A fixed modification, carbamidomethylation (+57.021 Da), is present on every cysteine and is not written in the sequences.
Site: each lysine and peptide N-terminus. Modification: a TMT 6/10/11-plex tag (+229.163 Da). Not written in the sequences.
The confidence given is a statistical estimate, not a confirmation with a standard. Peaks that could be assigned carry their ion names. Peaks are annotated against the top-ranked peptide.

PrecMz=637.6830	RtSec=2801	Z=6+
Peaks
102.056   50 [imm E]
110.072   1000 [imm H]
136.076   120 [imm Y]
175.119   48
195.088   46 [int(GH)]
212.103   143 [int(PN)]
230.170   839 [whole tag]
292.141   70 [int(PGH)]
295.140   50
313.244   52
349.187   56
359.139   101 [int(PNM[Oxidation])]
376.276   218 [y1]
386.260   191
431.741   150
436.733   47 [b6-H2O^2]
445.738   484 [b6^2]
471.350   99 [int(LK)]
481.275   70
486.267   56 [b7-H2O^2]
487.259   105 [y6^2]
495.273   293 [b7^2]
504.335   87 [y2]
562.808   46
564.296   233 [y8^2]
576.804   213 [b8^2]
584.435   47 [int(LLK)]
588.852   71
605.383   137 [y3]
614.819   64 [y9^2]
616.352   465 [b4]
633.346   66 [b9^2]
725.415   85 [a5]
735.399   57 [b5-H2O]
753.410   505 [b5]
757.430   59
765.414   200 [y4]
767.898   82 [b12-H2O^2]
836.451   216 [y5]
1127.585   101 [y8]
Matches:
* ALSDHHVYLEGTLLKPNM[Oxidation]VTPGHACTQK (very strong, 99%)
Formula: C160[13C]12H277N42[15N]3O48S2 | Error: +4.5 ppm | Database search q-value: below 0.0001 | Observed mass: 3820.054 Da

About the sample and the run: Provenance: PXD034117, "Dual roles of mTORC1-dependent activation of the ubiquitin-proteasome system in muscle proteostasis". In terms of species, the sample is from Mus musculus. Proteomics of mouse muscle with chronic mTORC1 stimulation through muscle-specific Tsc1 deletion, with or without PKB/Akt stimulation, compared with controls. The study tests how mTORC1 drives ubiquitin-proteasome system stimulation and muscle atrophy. Sample conditions: material: skeletal muscle. The enzyme used for digestion was trypsin. Instrument of acquisition: Q Exactive HF.